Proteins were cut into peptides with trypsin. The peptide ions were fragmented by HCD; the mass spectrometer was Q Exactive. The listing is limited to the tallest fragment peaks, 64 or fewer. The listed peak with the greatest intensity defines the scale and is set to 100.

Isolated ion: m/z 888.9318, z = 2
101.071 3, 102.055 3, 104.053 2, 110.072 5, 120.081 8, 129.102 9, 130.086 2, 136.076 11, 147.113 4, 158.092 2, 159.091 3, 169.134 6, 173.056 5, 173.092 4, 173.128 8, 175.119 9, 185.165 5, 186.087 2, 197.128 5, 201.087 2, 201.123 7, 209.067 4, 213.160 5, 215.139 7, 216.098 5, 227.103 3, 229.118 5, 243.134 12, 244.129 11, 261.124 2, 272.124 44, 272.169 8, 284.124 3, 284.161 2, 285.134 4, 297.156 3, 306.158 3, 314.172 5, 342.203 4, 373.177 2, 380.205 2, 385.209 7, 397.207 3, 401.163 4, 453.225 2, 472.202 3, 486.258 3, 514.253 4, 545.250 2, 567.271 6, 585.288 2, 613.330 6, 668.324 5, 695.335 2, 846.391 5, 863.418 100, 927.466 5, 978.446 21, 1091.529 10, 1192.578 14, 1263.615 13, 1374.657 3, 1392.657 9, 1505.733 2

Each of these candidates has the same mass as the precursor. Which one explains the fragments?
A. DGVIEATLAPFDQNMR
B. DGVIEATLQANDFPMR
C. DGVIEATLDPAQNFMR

Best fit: C
b and y ions with a match: 13 for A, 15 for B and 17 for C.

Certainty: very strong
Explained peaks: 101.071: imm. Q; 102.055: imm. E; 104.053: imm. M; 120.081: imm. F; 158.092: y1-NH3; 173.056: b2; 173.092: internal AT; 175.119: y1; 185.165: internal VI-CO; 197.128: internal TL-H2O; 201.087: internal EA; 201.123: internal LD-CO; 213.160: internal VI; 215.139: internal TL; 229.118: internal LD; 243.134: internal IE; 244.129: a3; 272.124: b3; 284.124: internal DPA; 297.156: internal PAQ; 306.158: y2; 314.172: internal IEA; 342.203: internal VIE; 385.209: b4; 397.207: internal LDPA; 453.225: y3; 486.258: a5; 514.253: b5; 567.271: y4; 585.288: b6; 668.324: b7-H2O; 695.335: y5; 846.391: y7-NH3; 863.418: y7; 978.446: y8; 1091.529: y9; 1192.578: y10; 1263.615: y11; 1374.657: y12-H2O; 1392.657: y12; 1505.733: y13